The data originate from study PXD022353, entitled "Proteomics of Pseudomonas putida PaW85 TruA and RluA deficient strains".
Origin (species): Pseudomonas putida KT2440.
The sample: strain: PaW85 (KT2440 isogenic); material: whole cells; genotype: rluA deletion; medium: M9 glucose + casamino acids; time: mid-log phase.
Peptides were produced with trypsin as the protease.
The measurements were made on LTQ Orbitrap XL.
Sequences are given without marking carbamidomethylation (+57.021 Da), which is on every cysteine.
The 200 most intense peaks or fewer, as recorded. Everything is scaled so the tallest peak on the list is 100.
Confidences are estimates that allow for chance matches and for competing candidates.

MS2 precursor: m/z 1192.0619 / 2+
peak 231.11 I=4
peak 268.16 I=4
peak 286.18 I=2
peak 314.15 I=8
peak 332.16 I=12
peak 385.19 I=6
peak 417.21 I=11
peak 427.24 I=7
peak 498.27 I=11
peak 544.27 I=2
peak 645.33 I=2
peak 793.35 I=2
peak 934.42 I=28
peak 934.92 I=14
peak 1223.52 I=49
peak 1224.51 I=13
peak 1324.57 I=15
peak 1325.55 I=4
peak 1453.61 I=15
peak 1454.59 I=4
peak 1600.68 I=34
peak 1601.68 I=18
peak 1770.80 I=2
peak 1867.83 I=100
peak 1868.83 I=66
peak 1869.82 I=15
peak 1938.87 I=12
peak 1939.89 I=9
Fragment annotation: 793.35 is y7, 1223.52 is y11, 1324.57 is y12, 1453.61 is y13, 1600.68 is y14, 1867.83 is y17, 934.42 is y17++, 1938.87 is y18, 231.11 is b2, 332.16 is b3, 314.15 is b3-H2O, 427.24 is b4-H2O, 498.27 is b5-H2O, 268.16 is int PGI, 286.18 is int TIA, 417.21 is int MTIA, 544.27 is int PGIFE, 645.33 is int PGIFET, 934.92 is y17++ M+1, 1601.68 is y14 M+1, 1868.83 is y17 M+1, 1869.82 is y17 M+2, 1939.89 is y18 M+1
Possible identities:
  VMTIAPGIFETPMMAGMSDEVR [0.90]
Calculated monoisotopic mass: 2382.1092 Da; Precursor mass error: +0.0 ppm; Backbone bonds with an ion: 9 of 21; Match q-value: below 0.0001